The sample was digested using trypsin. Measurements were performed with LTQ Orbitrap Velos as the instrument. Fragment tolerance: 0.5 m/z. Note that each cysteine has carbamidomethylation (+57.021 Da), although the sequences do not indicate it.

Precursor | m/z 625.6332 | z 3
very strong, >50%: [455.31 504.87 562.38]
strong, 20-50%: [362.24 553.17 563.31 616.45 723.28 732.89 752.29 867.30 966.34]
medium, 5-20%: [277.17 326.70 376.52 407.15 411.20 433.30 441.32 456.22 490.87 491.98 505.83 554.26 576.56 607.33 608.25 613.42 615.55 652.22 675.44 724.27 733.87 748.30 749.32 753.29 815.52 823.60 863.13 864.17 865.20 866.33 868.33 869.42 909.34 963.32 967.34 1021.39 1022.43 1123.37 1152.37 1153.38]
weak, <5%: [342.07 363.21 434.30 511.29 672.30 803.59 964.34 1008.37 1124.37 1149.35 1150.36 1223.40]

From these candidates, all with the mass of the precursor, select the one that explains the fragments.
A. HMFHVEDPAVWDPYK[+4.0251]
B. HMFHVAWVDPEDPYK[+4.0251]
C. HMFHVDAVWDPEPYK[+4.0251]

Answer: B

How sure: 99%
Ion assignments:
411.20 y3
752.29 y6
867.30 y7
966.34 y8
1152.37 y9
576.56 y9++
1223.40 y10
553.17 b4
277.17 b4++
652.22 b5
326.70 b5++
723.28 b6
362.24 b6++
909.34 b7
455.31 b7++
1008.37 b8
504.87 b8++
1123.37 b9
562.38 b9++
675.44 b11++
732.89 b12++
863.13 b14++
554.26 b4 13C
724.27 b6 13C
753.29 y6 13C
868.33 y7 13C
967.34 y8 13C
1124.37 b9 13C
1153.38 y9 13C